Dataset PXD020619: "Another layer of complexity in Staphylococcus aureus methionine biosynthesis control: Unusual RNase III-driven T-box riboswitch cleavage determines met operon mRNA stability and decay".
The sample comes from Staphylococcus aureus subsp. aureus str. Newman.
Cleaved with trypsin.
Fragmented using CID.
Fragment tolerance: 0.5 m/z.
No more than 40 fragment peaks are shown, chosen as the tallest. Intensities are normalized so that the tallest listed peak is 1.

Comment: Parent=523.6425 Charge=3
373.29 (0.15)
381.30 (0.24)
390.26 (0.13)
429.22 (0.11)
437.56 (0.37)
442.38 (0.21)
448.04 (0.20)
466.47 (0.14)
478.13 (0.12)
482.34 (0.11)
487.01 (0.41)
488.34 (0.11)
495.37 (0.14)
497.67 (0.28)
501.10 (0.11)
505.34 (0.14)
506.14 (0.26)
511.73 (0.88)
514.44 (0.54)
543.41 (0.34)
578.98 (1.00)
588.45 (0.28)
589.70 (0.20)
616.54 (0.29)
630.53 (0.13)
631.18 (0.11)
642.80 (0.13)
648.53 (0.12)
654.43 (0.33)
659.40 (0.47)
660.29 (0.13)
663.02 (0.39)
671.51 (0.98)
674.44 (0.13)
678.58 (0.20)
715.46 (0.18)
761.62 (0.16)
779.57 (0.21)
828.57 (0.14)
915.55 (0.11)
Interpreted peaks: [(437.56, "y8++"), (487.01, "y9++"), (543.41, "y10++"), (578.98, "y11++"), (588.45, "y5+"), (642.80, "y12++"), (654.43, "b13-H2O++"), (659.40, "y6+"), (660.29, "y6+ M+1"), (671.51, "y13++")]
ID: QVGQAIVTIATSRPK
Estimated confidence: 0.99
Modified residues: none
Theoretical neutral mass: 1567.9046 Da
Error: +0.7 ppm
Protein: UPF0340 protein NWMN_2018 (NWMN_2018, A6QIV8)